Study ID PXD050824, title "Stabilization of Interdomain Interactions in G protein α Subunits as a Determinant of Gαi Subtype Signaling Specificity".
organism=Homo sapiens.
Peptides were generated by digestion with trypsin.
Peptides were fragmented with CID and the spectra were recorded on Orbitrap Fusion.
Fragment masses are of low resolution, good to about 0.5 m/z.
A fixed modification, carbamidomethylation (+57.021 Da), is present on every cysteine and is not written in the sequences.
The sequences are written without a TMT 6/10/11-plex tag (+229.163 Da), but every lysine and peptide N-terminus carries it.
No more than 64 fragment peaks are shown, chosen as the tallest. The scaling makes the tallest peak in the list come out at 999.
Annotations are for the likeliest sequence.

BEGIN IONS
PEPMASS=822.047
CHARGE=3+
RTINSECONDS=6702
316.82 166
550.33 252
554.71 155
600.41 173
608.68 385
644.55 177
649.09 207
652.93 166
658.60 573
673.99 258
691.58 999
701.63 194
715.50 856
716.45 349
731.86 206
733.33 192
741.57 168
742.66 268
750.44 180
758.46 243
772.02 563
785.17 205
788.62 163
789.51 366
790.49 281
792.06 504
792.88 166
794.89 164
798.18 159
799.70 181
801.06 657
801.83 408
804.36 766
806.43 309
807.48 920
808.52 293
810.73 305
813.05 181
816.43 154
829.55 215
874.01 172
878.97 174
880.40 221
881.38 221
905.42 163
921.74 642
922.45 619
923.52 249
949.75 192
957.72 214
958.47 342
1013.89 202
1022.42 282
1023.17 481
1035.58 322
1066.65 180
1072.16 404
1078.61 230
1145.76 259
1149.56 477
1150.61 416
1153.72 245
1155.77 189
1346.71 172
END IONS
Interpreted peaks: 550.33 is y4; 807.48 is y6; 922.45 is y7; 1035.58 is y8; 1149.56 is y9; 316.82 is b3²⁺; 608.68 is b7²⁺; 658.60 is b8²⁺; 715.50 is b9²⁺; 772.02 is b10²⁺; 829.55 is b11²⁺; 1022.42 is b14²⁺; 1072.16 is b15²⁺; 1145.76 is b16²⁺; 905.42 is y7-NH3; 816.43 is p-H2O³⁺; 808.52 is y6 M+1; 923.52 is y7 M+1; 1150.61 is y9 M+1
Call: MRDCYCTVNLDQEEVFR 99%
Modifications: only the fixed ones | Calculated monoisotopic mass: 2463.1184 Da | Share of listed intensity explained: 37% | Backbone bonds with an ion: 10 of 16 | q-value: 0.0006 | Protein match: Ras GTPase-activating protein 3 (RASA3, Q14644) | Species: Homo sapiens